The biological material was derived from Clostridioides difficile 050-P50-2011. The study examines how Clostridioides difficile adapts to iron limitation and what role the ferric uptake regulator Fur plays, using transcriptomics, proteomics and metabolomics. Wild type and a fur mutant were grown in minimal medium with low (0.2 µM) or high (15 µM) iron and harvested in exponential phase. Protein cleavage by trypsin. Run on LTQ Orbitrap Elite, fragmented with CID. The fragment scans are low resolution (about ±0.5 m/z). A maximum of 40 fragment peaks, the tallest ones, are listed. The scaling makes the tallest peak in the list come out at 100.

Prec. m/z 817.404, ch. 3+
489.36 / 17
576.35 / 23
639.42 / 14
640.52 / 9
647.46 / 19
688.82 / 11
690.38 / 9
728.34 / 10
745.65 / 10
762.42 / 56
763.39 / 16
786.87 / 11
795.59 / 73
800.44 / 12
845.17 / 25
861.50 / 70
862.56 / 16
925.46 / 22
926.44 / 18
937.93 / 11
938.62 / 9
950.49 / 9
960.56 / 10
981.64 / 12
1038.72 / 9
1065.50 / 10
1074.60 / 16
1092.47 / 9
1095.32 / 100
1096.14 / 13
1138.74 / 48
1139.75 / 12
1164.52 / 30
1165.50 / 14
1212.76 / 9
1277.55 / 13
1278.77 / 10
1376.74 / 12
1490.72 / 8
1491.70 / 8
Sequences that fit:
1. SYLENEDVDVIVNVVDASNLSR - 99%
PTMs: none
Theoretical neutral mass: 2449.1973 Da
Share of listed intensity explained: 81%
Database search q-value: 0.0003
Protein match: Ferrous iron transport protein B (feoB2, Q180B7)
Residues: 70-91
Organism: Clostridioides difficile
Observed mass: 2449.190 Da
Order taken from the database: S1-D7
Fragment annotation: y4 (489.36); y5 (576.35); y6 (647.46); y7 (762.42); y8 (861.50); y9 (960.56); y10 (1074.60); y15^2 (800.44); b8 (950.49); b9 (1065.50); b10 (1164.52); b11 (1277.55); b11^2 (639.42); b12 (1376.74); b12^2 (688.82); b13 (1490.72); b14^2 (795.59); b15^2 (845.17); b17^2 (937.93); b18^2 (981.64); b19^2 (1038.72); b20^2 (1095.32); b21^2 (1138.74); y7 isotope (763.39); y8 isotope (862.56); b10 isotope (1165.50); b13 isotope (1491.70)